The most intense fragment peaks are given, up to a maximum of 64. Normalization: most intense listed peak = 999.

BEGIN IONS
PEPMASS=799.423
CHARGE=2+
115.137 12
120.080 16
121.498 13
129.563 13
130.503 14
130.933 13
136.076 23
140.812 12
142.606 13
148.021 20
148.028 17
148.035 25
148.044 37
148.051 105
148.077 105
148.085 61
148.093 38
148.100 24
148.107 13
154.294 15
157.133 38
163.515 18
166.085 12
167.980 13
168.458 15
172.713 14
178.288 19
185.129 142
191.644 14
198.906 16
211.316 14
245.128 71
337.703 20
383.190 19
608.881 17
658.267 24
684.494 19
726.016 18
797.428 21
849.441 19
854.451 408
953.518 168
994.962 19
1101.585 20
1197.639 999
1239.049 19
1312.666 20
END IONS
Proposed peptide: IATDPFVGNLTFFR
Certainty: 90%
Other candidates: none close
Modified residues: none; Chemical formula: C76H112N18O20; Calculated mass: 1596.8300 Da; Bonds covered: 6 of 13; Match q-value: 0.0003; Precursor neutral mass: 1596.831 Da; Residues the ladder does not order: I1-A2, P5-F6, N9-R14
Peak assignments: 120.080 is imm. F, 157.133 is a_2, 185.129 is b_2, 245.128 is int PF, 383.190 is b_4-H2O, 797.428 is y_6, 854.451 is y_7, 953.518 is y_8, 1197.639 is y_10, 1312.666 is y_11

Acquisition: The sample was digested using trypsin. The experiment used Orbitrap Fusion Lumos as its mass spectrometer. Fragment m/z values are singly charged equivalents where a charge could be assigned, and as recorded otherwise.